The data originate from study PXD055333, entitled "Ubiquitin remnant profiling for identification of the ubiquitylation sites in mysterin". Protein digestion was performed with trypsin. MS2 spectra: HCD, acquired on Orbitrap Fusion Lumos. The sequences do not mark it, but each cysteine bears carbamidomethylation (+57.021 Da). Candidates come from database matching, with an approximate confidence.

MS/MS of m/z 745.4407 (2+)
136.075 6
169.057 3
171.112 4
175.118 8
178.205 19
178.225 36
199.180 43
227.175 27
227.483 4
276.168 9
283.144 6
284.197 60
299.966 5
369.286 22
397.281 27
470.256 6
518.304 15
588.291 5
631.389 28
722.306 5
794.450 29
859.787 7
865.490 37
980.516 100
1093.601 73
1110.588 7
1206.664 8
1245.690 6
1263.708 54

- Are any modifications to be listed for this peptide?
  Yes, a diglycine remnant of ubiquitin on K10.

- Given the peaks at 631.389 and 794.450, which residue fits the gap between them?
  Observed 163.061, residue mass 163.063, matched to tyrosine (Y).

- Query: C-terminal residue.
  Arginine, i.e. R.

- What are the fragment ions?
  136.075 = Imm-Y, 171.112 = int LG, 175.118 = y1, 199.180 = a2, 227.175 = b2, 276.168 = y2, 284.197 = b3, 369.286 = a4, 397.281 = b4, 518.304 = y3, 631.389 = y4, 794.450 = y5, 865.490 = y6, 980.516 = y7, 1093.601 = y8, 1245.690 = y10-H2O, 1263.708 = y10

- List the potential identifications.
  ILGLLDAYLK[GG]TR 0.99

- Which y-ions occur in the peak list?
  y1, y2, y3, y4, y5, y6, y7, y8 and y10.

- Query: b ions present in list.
  b2, b3 and b4.

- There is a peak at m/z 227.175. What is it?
  m/z 227.175 is labelled b2, which refers to the first 2 residues (IL), charge 1+.